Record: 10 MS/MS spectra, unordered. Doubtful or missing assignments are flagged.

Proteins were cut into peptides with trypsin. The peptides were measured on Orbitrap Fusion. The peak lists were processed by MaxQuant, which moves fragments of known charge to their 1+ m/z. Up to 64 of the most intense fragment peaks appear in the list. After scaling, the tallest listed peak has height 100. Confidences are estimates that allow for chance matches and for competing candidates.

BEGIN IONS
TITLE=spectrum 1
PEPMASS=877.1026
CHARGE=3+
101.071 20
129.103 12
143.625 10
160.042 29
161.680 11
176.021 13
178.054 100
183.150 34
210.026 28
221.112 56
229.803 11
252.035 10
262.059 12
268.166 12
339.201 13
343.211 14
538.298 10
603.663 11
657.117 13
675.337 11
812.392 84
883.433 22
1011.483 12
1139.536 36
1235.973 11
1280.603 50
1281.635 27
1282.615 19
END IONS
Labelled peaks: 101.07 immonium Q, 221.11 y4-NH3++, 268.17 int PIG, 339.20 int QPI, 343.21 y3+, 538.30 int PIGAQA, 675.34 y14++, 812.39 y8+, 883.43 y9+, 1011.48 y10+, 1139.54 y12+, 1280.60 b13+
Candidate sequences:
#1 LGGGRPAEEDLGQPIGAQAPADADAPR	0.60
#2 none of these	0.40

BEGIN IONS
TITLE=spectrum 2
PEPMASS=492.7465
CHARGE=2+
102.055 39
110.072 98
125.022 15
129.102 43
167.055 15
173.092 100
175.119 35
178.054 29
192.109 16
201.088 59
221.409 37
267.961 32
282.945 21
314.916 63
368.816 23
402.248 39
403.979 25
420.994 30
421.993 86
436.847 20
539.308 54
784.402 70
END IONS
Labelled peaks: 102.06 immonium E, 110.07 immonium H, 173.09 a2+, 175.12 y1+, 201.09 b2+, 402.25 y4+, 539.31 y5+, 784.40 y8+
Candidate sequences:
#1 AEGSTHGVAR	0.85
#2 none of these	0.15
Molecular formula: C39H65N15O15; Calculated mass: 983.4785 Da; Stretches of unproven order: A1-E2, G3-T5, G7-A9

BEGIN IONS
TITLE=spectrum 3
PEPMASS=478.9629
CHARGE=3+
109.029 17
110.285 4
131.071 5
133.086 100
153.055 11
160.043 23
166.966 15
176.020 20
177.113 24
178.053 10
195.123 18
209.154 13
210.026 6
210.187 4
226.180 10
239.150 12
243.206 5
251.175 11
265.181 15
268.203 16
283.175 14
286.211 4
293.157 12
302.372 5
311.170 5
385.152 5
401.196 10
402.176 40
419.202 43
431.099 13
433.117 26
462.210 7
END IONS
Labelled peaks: -
Candidate sequences: no reliable match

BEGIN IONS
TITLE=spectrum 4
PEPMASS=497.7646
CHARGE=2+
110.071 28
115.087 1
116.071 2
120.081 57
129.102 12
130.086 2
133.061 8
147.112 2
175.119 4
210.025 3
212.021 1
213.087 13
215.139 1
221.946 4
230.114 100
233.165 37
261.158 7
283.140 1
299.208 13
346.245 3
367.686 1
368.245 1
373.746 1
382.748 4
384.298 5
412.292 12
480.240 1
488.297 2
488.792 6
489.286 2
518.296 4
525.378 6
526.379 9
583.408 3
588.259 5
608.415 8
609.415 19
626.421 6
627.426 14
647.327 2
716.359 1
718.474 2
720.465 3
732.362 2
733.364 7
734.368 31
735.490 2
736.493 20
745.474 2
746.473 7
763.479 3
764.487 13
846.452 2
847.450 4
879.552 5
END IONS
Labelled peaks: 120.08 immonium F, 129.10 y1-H2O+, 130.09 y1-NH3+, 147.11 y1+, 233.17 a2+, 261.16 b2+, 346.25 y3+, 367.69 y7++, 518.30 y5+, 647.33 y6+, 716.36 y7-H2O+, 734.37 y7+, 847.45 y8+
Candidate sequences:
#1 FLSEGDKAK	0.90
Molecular formula: C44H71N11O15; Calculated mass: 993.5131 Da; Stretches of unproven order: G5-D6, K7-A8

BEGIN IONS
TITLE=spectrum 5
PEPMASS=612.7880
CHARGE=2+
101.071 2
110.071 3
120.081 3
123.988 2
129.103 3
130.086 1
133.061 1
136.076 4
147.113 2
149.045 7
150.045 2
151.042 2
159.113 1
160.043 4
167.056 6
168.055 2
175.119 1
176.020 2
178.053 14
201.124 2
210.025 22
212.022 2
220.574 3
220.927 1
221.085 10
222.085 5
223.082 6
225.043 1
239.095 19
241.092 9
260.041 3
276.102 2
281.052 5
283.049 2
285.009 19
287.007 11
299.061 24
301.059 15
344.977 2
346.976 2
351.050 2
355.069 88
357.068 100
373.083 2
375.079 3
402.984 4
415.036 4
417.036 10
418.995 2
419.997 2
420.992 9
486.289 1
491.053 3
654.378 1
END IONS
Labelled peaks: -
Candidate sequences: no confident match

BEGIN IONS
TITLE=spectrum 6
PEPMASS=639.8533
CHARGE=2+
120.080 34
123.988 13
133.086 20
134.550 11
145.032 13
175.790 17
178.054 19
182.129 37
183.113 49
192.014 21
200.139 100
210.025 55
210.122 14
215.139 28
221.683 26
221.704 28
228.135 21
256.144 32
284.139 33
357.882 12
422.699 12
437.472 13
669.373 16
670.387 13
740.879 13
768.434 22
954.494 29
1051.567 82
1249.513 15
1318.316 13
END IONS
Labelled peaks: -
Candidate sequences: no confident match

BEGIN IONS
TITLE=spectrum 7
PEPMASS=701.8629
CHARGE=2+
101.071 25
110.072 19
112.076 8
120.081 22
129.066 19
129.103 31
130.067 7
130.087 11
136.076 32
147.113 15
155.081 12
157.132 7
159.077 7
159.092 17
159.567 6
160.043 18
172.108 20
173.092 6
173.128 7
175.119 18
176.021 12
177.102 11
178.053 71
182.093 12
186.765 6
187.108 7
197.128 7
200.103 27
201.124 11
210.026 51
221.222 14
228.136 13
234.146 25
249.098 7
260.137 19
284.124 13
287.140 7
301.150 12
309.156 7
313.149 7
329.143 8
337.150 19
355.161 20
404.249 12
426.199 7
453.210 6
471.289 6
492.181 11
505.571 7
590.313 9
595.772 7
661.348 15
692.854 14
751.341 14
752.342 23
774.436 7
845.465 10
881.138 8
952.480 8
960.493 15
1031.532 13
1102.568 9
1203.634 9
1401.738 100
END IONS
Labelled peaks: -
Candidate sequences: no reliable match

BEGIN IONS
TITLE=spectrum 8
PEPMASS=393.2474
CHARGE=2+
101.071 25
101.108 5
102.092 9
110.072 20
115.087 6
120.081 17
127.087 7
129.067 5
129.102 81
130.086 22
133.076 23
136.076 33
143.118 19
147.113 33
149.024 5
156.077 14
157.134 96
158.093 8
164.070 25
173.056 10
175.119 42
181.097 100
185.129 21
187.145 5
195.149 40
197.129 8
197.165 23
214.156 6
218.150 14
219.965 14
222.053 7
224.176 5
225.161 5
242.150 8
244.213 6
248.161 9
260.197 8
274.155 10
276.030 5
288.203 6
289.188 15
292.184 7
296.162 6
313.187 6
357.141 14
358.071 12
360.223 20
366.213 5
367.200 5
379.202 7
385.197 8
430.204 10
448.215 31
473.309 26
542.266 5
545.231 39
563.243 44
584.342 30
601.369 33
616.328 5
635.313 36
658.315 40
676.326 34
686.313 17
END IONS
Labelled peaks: 101.07 immonium Q, 101.11 immonium K, 129.10 y1-H2O+, 130.09 y1-NH3+, 147.11 y1+, 157.13 a2+, 185.13 b2+, 218.15 y2+, 289.19 y3+, 296.16 b3-NH3+, 313.19 b3+, 366.21 b4-H2O+, 367.20 b4-NH3+, 473.31 y5+, 584.34 y6-NH3+, 601.37 y6+
Candidate sequences:
#1 AIQALAAK	0.75
#2 none of these	0.25

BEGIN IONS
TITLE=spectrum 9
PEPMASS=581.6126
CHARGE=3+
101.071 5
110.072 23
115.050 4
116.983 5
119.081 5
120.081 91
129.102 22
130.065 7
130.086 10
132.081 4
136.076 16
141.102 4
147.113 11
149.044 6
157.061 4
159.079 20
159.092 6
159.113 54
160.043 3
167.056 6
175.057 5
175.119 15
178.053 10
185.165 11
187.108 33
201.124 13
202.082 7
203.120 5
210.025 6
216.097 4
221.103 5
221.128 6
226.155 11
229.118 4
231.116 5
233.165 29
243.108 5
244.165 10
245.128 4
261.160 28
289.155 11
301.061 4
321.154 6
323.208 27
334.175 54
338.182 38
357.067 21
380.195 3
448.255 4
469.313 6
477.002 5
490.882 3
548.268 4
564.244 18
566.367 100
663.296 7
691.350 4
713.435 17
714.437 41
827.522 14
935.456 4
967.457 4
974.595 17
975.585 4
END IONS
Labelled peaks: -
Candidate sequences: no reliable match

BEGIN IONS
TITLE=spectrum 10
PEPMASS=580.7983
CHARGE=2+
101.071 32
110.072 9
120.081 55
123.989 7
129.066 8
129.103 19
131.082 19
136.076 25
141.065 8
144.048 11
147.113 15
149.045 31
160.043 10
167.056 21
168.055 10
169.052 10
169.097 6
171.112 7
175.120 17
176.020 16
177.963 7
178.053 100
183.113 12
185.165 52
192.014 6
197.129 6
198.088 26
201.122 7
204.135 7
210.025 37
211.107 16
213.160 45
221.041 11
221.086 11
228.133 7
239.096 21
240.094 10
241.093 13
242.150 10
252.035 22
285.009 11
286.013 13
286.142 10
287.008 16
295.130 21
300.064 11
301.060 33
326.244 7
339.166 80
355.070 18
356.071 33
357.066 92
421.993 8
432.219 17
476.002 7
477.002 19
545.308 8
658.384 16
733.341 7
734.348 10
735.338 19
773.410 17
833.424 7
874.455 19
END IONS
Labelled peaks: 131.08 a2+, 141.07 b2-H2O+, 175.12 y1+, 198.09 b3-H2O+, 432.22 y4+, 545.31 y5+, 658.38 y6+, 773.41 y7+, 874.46 y8+
Candidate sequences:
#1 ASGATDILDAAR	0.90
Molecular formula: C47H81N15O19; Calculated mass: 1159.5833 Da; Stretches of unproven order: A1-A4, D9-A11